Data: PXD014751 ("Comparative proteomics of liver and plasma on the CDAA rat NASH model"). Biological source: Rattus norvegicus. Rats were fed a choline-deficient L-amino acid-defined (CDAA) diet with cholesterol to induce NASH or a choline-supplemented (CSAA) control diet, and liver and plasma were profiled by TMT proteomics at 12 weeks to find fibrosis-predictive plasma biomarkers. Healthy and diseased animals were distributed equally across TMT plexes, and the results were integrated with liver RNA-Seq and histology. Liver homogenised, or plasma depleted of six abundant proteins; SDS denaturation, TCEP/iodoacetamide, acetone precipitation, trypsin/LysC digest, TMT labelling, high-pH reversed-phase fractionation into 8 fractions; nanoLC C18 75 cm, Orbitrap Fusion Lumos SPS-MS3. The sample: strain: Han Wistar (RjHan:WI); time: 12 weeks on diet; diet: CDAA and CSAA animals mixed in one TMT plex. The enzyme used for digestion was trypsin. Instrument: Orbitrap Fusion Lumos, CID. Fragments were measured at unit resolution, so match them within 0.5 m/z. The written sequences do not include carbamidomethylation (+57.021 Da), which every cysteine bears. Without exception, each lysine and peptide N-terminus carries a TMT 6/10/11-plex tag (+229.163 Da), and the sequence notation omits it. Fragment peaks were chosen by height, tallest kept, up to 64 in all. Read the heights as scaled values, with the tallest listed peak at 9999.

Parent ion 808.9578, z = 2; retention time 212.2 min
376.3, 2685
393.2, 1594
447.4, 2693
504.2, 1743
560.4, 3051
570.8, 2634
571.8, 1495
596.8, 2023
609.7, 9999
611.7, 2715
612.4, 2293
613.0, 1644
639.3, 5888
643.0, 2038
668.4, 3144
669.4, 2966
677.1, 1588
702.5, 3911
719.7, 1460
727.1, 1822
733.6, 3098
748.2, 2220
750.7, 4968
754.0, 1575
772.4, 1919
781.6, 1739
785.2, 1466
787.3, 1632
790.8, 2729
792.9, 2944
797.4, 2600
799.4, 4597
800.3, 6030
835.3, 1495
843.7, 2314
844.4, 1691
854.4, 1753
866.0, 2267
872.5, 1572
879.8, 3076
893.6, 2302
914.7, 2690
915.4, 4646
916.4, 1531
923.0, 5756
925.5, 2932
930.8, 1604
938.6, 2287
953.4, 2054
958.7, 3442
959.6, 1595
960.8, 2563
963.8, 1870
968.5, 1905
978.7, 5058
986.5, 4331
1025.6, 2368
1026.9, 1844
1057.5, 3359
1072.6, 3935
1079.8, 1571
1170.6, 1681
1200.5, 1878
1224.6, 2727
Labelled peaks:
  376.3 y(1) +K
  447.4 y(2) +A
  560.4 y(3) +L
  702.5 y(5) +AA
  978.7 y(7) +YL
  1224.6 y(9) +MD
  613.0 y(9)++
  393.2 b(1) +Y
  639.3 b(3) +MD
  915.4 b(5) +YL
  986.5 b(6) +A
  1057.5 b(7) +A
  1170.6 b(8) +L
  968.5 b(6)-H2O
  800.3 p-H2O++
  916.4 b(5) iso1
Best candidate: YMDYLAALAK
ID confidence: 0.99
Formula: C70[13C]8H123N13[15N]2O19S; Calculated monoisotopic mass: 1615.9049 Da; Precursor mass error: -2.4 ppm; Bond coverage: 7 of 9; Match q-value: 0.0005; From protein: Proteasome subunit beta type-2 (Psmb2, P40307); Residues: 117-126; Organism: Rattus norvegicus; Neutral mass: 1615.901 Da; Termini: one end was not made by the enzyme